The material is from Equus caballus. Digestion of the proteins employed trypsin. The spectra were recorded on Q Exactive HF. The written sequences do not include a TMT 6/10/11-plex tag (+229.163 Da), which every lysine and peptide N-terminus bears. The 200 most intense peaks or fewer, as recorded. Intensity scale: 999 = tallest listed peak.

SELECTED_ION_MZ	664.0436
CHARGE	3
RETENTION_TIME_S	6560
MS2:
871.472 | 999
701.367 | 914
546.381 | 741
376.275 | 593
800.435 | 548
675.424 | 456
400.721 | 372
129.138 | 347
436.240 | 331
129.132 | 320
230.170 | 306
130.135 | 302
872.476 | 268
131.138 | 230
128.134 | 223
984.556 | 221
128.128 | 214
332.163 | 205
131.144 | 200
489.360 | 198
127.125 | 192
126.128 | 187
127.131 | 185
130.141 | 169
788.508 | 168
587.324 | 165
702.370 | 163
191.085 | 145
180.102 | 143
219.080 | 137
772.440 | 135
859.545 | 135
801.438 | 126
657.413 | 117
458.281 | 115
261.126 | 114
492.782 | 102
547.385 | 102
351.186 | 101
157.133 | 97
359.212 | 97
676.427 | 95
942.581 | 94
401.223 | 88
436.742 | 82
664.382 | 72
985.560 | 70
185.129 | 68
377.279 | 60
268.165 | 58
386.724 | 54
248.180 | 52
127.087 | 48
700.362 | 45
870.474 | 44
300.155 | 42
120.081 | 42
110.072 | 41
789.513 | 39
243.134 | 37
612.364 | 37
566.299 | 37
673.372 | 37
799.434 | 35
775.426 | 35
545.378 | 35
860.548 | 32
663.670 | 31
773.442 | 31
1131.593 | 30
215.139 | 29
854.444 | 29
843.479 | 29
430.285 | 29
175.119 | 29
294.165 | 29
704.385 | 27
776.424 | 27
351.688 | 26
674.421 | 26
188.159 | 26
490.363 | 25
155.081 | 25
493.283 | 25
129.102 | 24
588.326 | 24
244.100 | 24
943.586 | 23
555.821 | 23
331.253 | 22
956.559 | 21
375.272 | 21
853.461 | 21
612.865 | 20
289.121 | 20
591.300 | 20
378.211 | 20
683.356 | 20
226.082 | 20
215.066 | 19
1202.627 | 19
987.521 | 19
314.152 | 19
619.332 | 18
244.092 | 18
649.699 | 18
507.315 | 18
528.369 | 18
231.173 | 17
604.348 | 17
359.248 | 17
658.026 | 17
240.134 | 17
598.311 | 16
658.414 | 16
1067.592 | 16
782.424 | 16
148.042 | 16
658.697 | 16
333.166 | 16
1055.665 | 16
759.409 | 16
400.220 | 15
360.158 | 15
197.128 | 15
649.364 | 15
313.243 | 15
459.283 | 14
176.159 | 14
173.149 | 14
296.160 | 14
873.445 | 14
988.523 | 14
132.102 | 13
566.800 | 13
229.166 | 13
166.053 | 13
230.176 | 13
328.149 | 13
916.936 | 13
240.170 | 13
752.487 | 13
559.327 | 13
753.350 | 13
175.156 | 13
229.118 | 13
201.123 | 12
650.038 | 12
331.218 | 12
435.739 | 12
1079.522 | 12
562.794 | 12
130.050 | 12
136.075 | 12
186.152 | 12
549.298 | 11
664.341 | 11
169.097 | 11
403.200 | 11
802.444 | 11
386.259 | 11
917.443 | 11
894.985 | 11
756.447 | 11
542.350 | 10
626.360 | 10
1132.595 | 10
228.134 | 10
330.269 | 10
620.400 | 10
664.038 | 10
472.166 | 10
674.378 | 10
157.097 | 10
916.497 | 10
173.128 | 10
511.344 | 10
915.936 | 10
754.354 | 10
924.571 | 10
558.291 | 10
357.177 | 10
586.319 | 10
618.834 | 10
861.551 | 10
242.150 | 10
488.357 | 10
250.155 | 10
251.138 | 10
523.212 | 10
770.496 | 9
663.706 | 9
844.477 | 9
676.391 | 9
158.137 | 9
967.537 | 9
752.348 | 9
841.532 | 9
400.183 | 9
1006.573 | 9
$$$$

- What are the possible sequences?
  1. EVENVAIM(ox)ALEGLK (99%)

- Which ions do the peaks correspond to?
  reporter ion 126.128
reporter ion 127.125
reporter ion 127.131
reporter ion 128.128
reporter ion 128.134
reporter ion 129.132
reporter ion 129.138
reporter ion 130.135
reporter ion 130.141
reporter ion 131.138
reporter ion 131.144
int AI-CO 157.133
int AI-CO M+1 158.137
int AI 185.129
int M(ox)A-CO 191.085
int VE-CO 201.123
int LE-CO 215.139
int M(ox)A 219.080
int EN-H2O 226.082
int VE 229.118
cleaved tag 230.170
cleaved tag M+1 231.173
int LE 243.134
int EN 244.092
int IM(ox) 261.126
int LEG 300.155
a(1)+ 331.218
int AIM(ox) 332.163
int AIM(ox) M+1 333.166
b(1)+ 359.212
y(1)-NH3+ 359.248
y(1)+ 376.275
y(1)+ M+1 377.279
int AIM(ox)A 403.200
a(2)+ 430.285
b(2)+ 458.281
b(2)+ M+1 459.283
y(2)+ 489.360
y(2)+ M+1 490.363
y(3)-H2O+ 528.369
y(3)+ 546.381
y(3)+ M+1 547.385
a(3)+ 559.327
b(3)+ 587.324
b(3)+ M+1 588.326
y(4)-H2O+ 657.413
y(4)-H2O+ M+1 658.414
a(4)+ 673.372
a(4)+ M+1 674.378
y(4)+ 675.424
y(4)+ M+1 676.427
b(4)-H2O+ 683.356
b(4)+ 701.367
b(4)+ M+1 702.370
y(5)-H2O+ 770.496
a(5)+ 772.440
a(5)+ M+1 773.442
b(5)-H2O+ 782.424
y(5)+ 788.508
y(5)+ M+1 789.513
b(5)+ 800.435
b(5)+ M+1 801.438
b(5)+ M+2 802.444
y(6)-H2O+ 841.532
a(6)+ 843.479
a(6)+ M+1 844.477
b(6)-H2O+ 853.461
b(6)-NH3+ 854.444
y(6)+ 859.545
y(6)+ M+1 860.548
y(6)+ M+2 861.551
b(6)+ 871.472
b(6)+ M+1 872.476
y(7)-CH4SO+ 942.581
y(7)-CH4SO+ M+1 943.586
a(7)+ 956.559
b(7)-NH3+ 967.537
b(7)+ 984.556
b(7)+ M+1 985.560
y(7)+ 1006.573
y(8)-CH4SO+ 1055.665
b(8)-CH4SO+ 1067.592
b(8)+ 1131.593
b(8)+ M+1 1132.595
b(9)+ 1202.627

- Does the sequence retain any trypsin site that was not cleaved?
  Count: 0.

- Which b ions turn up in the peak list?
  b1, b2, b3, b4, b5, b6, b7, b8 and b9.

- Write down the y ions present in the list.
  y1, y2, y3, y4, y5, y6 and y7.